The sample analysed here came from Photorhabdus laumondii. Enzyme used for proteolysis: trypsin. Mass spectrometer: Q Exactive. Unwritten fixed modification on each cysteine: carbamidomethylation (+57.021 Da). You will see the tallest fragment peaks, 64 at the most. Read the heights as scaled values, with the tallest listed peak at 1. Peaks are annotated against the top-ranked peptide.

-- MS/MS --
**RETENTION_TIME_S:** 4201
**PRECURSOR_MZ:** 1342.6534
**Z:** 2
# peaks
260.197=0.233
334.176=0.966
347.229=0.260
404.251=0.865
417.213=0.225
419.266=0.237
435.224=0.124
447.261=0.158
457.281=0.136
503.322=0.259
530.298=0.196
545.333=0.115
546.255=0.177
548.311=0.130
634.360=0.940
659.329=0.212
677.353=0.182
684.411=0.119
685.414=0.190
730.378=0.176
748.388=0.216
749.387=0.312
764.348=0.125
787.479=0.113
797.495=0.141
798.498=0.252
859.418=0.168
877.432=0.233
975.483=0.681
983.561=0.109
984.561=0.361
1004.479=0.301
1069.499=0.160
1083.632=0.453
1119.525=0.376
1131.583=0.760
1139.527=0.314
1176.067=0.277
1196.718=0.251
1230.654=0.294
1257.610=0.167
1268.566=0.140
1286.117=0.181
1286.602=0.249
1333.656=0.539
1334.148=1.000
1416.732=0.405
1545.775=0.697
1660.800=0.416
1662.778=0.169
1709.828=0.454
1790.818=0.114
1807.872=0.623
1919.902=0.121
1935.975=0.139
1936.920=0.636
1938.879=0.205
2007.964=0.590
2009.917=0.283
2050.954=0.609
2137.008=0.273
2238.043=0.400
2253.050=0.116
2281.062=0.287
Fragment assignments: y2 260.197; b3 334.176; y3 347.229; y4 404.251; a4 419.266; internal GYLT 435.224; b4 447.261; y5 503.322; b5-H2O 530.298; b5 548.311; y6 634.360; b6 677.353; b7-H2O 730.378; b7 748.388; y7 749.387; b8-H2O 859.418; b8 877.432; y9 975.483; y17++ 1004.479; y19++ 1119.525; y10 1131.583; b10 1139.527; y20++ 1176.067; y11 1230.654; y21++ 1257.610; b11 1268.566; y22++ 1286.117; y22++ isotope 1286.602; prec-H2O++ 1333.656; prec-NH3++ 1334.148; y12 1416.732; y13 1545.775; y14 1660.800; b14 1709.828; y15 1807.872; y16-NH3 1919.902; y16 1936.920; y17 2007.964; b17 2050.954; y18 2137.008; y19 2238.043; a19 2253.050; b19 2281.062
Proposed peptide: LGYLTEAEFDEWVRPEDMVGSLK
Confidence: confident, 99%
Modified residues: none
Formula: C121H182N28O39S
Precursor error: +3.1 ppm
Share of listed intensity explained: 80%
Bonds covered: 20 of 22
Taxon: Photorhabdus laumondii
Order not shown by the fragments: P15-E16, L22-K23